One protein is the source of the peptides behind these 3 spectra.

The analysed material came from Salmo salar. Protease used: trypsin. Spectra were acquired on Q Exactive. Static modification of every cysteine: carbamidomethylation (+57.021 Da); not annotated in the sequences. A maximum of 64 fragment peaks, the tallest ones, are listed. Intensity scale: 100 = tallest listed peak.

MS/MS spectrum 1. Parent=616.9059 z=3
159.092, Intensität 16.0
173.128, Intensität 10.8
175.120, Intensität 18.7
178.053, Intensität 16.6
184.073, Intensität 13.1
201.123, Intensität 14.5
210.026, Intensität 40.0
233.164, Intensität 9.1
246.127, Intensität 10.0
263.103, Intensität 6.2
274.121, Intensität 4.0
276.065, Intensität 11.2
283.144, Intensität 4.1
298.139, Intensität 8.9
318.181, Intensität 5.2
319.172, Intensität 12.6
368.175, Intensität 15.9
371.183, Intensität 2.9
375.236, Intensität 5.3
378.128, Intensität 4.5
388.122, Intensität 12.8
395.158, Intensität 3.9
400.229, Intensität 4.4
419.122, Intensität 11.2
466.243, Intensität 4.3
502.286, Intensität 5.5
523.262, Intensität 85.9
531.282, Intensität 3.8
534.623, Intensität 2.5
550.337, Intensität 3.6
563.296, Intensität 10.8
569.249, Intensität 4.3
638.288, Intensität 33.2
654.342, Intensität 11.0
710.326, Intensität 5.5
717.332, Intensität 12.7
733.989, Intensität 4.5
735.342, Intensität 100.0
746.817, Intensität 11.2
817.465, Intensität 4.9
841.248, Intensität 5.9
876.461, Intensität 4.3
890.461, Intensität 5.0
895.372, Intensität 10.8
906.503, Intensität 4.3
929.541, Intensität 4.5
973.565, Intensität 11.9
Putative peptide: DGMDFDCLCPDGFSGR (high)
Fragment assignments: 175.120 y1, 319.172 y3, 466.243 y4, 523.262 y5, 638.288 y6, 735.342 y7, 368.175 y7^2+, 895.372 y8, 419.122 b4, 841.248 b7, 717.332 y7-18, 246.127 internal CL-28, 263.103 internal DF, 274.121 internal CL, 276.065 internal DC, 378.128 internal DFD

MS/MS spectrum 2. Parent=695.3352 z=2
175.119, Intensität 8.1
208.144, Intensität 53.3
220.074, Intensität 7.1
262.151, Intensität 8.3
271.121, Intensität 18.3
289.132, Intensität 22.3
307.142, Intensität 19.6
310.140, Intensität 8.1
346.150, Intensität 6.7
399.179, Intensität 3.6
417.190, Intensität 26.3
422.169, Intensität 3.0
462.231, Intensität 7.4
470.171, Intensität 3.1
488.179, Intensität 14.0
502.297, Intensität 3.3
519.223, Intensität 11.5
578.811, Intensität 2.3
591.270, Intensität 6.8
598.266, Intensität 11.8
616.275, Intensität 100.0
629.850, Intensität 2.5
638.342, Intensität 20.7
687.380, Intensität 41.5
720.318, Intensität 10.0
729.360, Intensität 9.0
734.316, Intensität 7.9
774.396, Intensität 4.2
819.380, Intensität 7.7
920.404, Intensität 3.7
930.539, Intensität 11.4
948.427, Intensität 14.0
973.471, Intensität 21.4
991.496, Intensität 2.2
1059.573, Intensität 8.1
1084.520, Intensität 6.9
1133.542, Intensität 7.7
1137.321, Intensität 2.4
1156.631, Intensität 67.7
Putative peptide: CKQPFLPPDCK (high)
Fragment assignments: 307.142 y2, 422.169 y3, 519.223 y4, 616.275 y5, 729.360 y6, 973.471 y8, 289.132 b2, 417.190 b3, 774.396 b6, 598.266 y5-18, 1084.520 y9-17, 271.121 b2-18, 399.179 b3-18, 310.140 internal PPD, 470.171 internal PPDC

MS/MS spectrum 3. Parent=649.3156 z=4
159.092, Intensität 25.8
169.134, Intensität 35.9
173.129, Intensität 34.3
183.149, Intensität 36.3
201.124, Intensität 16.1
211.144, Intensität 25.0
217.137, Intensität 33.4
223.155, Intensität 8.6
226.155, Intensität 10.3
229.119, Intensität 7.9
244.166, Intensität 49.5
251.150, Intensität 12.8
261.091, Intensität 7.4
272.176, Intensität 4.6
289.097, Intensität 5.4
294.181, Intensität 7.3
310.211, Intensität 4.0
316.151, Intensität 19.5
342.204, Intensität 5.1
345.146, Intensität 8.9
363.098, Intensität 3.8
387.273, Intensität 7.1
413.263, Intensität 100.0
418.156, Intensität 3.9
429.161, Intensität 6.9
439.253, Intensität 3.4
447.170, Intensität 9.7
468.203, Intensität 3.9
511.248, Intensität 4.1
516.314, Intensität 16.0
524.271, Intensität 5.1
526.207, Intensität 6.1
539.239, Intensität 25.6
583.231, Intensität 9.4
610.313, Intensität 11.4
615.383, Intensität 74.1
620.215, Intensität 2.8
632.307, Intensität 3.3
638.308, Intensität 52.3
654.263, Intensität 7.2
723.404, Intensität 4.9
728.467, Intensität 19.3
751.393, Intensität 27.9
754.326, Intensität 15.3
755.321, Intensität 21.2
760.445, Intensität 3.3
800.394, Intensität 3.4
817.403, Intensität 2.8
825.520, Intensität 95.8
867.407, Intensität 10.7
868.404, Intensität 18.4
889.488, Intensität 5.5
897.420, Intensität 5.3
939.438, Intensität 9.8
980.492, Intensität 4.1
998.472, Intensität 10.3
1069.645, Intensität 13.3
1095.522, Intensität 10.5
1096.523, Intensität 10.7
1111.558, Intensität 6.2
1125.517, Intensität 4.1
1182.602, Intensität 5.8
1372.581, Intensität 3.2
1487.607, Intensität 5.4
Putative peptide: HICGAVLIDSCWALTAGHCIDPK (high)
Fragment assignments: 244.166 y2, 632.307 y5, 897.420 y8, 998.472 y9, 1111.558 y10, 1182.602 y11, 251.150 b2, 468.203 b4, 539.239 b5, 638.308 b6, 751.393 b7, 226.155 y2-18, 223.155 a2, 511.248 a5, 610.313 a6, 289.097 internal CGA, 342.204 internal LID, 363.098 internal DSC, 418.156 internal CWA, 526.207 internal HCID, 159.092 W immonium
Probably co-isolated: SIDLLDDTEFK/2 at m/z 648.32, with 201.124 b2, 294.181 y2, 316.151 b3, 524.271 y4, 754.326 y6, 867.407 y7, 980.492 y8, 1095.522 y9

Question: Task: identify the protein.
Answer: trypsin (habp2, A0A1S3N3C0).

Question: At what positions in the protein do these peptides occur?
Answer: CKQPFLPPDCK (145-155), DGMDFDCLCPDGFSGR (174-189), HICGAVLIDSCWALTAGHCIDPK (410-432).

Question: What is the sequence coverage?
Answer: The peptides include 50 of the 623 residues of the protein (8%).